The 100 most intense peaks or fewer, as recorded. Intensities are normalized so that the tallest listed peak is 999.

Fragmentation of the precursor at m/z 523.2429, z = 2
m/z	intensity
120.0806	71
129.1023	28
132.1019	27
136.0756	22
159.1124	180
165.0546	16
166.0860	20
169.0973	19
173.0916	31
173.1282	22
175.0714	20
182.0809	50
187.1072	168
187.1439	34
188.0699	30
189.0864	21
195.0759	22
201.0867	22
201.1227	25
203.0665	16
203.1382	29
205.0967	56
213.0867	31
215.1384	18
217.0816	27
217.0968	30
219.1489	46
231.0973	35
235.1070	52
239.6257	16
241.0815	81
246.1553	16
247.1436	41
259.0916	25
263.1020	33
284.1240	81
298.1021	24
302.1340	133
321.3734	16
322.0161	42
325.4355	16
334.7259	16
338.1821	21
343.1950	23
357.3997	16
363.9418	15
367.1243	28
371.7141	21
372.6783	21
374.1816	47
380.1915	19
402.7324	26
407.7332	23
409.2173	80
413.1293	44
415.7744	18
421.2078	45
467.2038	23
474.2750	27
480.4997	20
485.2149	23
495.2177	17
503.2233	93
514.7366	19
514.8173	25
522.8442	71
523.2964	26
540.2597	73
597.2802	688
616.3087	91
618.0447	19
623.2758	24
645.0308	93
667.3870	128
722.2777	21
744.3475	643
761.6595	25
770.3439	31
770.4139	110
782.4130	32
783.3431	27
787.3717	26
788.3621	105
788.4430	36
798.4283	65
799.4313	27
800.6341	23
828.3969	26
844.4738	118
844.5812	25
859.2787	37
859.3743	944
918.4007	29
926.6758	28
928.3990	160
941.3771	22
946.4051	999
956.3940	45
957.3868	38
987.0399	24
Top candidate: VSDFGMARY 0.99
Formula: C46H68N12O14S; Intensity explained: 62%; Protein match: Tyrosine-protein kinase Tec (TEC, P42680); Position in protein: 505-513; Protein's organism: Homo sapiens; Observed mass: 1044.471 Da
Ions assigned: 120.0806 = F immonium, 136.0756 = Y immonium, 159.1124 = a2, 169.0973 = b2-H2O, 175.0714 = int(SD-CO), 182.0809 = y1, 187.1072 = b2, 203.0665 = int(SD), 205.0967 = int(FG), 235.1070 = int(DF-CO), 263.1020 = int(DF), 284.1240 = b3-H2O, 302.1340 = b3, 338.1821 = y2, 372.6783 = y6²⁺, 409.2173 = y3, 540.2597 = y4, 597.2802 = y5, 744.3475 = y6, 859.3743 = y7, 928.3990 = y8-H2O, 946.4051 = y8

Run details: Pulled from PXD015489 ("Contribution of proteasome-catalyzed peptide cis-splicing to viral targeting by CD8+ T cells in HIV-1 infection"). The analysed material came from Homo sapiens. Sample details: strain: C8166; material: T cell line cells; treatment: HIV-1 IIIB infection; extract: HLA class I-bound peptides (W6/32 immunoprecipitation). Undigested sample; no protease applied. Note that the instrument was Orbitrap Fusion Lumos.